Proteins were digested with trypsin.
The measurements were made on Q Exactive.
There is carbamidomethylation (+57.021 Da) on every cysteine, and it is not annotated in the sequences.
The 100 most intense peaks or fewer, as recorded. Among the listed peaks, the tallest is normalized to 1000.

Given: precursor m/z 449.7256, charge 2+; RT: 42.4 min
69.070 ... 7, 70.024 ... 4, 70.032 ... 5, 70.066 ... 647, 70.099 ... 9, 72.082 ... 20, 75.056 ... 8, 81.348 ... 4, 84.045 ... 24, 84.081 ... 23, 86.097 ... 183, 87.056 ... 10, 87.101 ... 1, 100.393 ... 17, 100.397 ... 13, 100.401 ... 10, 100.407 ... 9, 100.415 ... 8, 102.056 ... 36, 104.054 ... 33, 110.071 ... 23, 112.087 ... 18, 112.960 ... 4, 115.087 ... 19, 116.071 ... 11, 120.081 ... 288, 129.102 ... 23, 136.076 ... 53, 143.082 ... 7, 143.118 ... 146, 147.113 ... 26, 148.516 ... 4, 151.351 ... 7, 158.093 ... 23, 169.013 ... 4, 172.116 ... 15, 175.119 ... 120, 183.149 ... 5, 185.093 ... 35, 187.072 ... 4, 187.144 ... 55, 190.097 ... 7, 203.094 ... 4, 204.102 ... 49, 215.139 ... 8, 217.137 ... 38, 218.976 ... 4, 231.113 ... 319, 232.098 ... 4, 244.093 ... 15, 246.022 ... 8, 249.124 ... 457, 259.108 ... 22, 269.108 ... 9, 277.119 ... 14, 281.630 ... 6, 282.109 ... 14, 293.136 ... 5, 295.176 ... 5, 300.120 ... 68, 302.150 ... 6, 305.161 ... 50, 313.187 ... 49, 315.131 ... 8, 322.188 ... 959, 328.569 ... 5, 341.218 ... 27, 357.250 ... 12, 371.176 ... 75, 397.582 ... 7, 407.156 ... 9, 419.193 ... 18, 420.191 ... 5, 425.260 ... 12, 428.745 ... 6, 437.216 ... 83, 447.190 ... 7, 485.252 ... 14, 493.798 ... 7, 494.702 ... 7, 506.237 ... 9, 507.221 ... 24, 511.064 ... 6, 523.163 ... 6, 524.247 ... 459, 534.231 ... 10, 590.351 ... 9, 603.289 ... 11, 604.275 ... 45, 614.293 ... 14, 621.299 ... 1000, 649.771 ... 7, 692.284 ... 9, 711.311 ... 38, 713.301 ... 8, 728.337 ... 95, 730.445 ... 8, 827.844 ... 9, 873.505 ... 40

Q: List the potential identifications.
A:
1) GINEYFR (98%)

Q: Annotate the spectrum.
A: y(2)+ (322.188) | immonium F (120.081) | immonium L/I (86.097) | a(2)+ (143.118) | y(1)+ (175.119) | y(5)+ (728.337) | immonium Y (136.076) | y(2)-NH3+ (305.161) | y(5)-NH3+ (711.311) | immonium E (102.056) | immonium E-H2O (84.045) | y(1)-NH3+ (158.093) | immonium R-NH3 (112.087) | y(4)+ (614.293) | y(3)+ (485.252) | immonium N (87.056) | int NEY (407.156) | immonium L/I 13C (87.101)

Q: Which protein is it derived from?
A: DNA topoisomerase (ATP-hydrolyzing) (FUT82_15200, A0AAE6IVP2, Treponema phagedenis), residues 277 to 283 (not unique: other genes encoding it, 2).

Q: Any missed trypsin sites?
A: The peptide contains none.

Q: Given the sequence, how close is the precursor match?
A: The m/z should be 449.7245 in theory, so the error is +2.4 ppm.